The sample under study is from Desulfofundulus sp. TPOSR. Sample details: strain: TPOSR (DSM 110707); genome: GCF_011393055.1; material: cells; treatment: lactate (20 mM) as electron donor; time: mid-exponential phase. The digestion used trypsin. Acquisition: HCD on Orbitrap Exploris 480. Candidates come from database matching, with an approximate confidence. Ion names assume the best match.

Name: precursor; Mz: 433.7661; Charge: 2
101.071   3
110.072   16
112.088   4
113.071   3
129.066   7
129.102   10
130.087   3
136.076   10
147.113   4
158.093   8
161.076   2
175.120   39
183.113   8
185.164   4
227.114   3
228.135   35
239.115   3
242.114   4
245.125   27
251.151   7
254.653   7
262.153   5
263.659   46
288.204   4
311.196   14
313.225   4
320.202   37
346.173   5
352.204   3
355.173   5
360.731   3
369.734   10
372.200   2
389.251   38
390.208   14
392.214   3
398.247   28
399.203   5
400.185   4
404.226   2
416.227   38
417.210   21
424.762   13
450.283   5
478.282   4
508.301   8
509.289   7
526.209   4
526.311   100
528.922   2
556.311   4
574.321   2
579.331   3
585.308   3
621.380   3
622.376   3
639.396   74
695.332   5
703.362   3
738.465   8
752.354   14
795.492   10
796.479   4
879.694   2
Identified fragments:
175.120 y1
288.204 y2
389.251 y3
526.311 y4
263.659 y4 2+
639.396 y5
320.202 y5 2+
738.465 y6
369.734 y6 2+
795.492 y7
398.247 y7 2+
129.066 b2
228.135 b3
478.282 b5
579.331 b6
158.093 y1-NH3
508.301 y4-H2O
509.289 y4-NH3
254.653 y4-H2O 2+
621.380 y5-H2O
622.376 y5-NH3
311.196 y5-H2O 2+
360.731 y6-H2O 2+
101.071 a2
450.283 a5
424.762 precursor-H2O 2+
239.115 internal HT
251.151 internal LH
110.072 imm H
112.088 imm R-NH3
Best candidate: AGVLHTLR
Posterior probability: 99%
Runners-up: none
Modified residues: none
Molecular formula: C38H67N13O10
Precursor mass error: +4.9 ppm
Bond coverage: 7 of 7